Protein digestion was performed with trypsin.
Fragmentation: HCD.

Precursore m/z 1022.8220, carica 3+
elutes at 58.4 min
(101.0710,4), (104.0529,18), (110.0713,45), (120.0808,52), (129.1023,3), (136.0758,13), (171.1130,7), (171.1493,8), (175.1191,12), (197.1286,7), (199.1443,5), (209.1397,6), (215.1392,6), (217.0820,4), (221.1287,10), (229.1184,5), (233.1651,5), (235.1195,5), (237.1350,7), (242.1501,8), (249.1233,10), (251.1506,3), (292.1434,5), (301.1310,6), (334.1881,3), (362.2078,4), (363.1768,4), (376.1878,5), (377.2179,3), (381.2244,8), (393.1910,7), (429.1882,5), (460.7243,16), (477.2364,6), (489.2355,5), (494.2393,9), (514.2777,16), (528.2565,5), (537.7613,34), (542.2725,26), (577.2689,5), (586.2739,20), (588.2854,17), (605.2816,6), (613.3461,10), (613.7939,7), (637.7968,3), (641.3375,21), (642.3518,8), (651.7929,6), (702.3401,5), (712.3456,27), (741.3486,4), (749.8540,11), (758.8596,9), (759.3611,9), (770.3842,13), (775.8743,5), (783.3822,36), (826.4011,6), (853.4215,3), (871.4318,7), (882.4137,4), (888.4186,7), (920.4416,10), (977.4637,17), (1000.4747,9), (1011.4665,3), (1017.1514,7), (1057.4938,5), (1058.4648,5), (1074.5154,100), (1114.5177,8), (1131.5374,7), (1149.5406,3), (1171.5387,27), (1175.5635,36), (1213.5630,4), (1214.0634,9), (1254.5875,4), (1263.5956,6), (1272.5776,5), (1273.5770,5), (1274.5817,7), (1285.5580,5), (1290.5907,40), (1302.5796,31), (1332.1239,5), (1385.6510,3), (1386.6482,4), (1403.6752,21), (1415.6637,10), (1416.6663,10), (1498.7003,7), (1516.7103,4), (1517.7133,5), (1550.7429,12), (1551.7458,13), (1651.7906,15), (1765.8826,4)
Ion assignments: 104.0529 imm(M); 110.0713 imm(H); 120.0808 imm(F); 136.0758 imm(Y); 171.1130 b_2; 175.1191 y_1; 197.1286 int IT-18; 209.1397 int HV-28; 215.1392 int IT; 217.0820 int DT; 221.1287 int TF-28; 229.1184 int VE; 237.1350 int HV; 242.1501 b_3; 249.1233 int TF; 292.1434 int PGH; 301.1310 int YH; 362.2078 int ITF; 363.1768 int PGHA; 376.1878 int FLD; 393.1910 y_3; 429.1882 int GAYH; 460.7243 y_8^2+; 477.2364 int TFLD; 489.2355 y_9^2+; 494.2393 y_4; 514.2777 a_5; 537.7613 y_10^2+; 542.2725 b_5; 577.2689 b_11-18^2+; 586.2739 b_11^2+; 588.2854 y_11^2+; 613.3461 a_6; 641.3375 b_6; 651.7929 b_12^2+; 702.3401 y_13^2+; 712.3456 y_6; 749.8540 b_14-18^2+; 758.8596 b_14^2+; 759.3611 b_14^2+ 13C; 770.3842 b_7; 775.8743 y_14^2+; 783.3822 y_7; 826.4011 y_15^2+; 853.4215 b_8-18; 871.4318 b_8; 920.4416 y_8; 977.4637 y_9; 1000.4747 b_9; 1017.1514 p-17^3+; 1057.4938 y_10-17; 1074.5154 y_10; 1114.5177 b_10; 1171.5387 b_11; 1175.5635 y_11; 1254.5875 y_23-17^2+; 1272.5776 y_12-18; 1273.5770 y_12-18 13C; 1274.5817 a_12; 1285.5580 b_12-17; 1290.5907 y_12; 1302.5796 b_12; 1386.6482 y_13-17; 1403.6752 y_13; 1415.6637 b_13; 1416.6663 b_13 13C; 1498.7003 b_14-18; 1516.7103 b_14; 1517.7133 b_14 13C; 1550.7429 y_14; 1551.7458 y_14 13C; 1651.7906 y_15
Interpretation: IGAYHVETENGMITFLDTPGHAAFTSMR
Conf.: secure
Modified residues: none
Formula: C135H204N36O42S2
Calculated mass: 3065.4375 Da
Matched intensity: 87%
Cleavages seen: 23 of 27
Termini: one end was not made by the enzyme
Order taken from the database: I1-G2, Y4-H5, A23-F24, S26-M27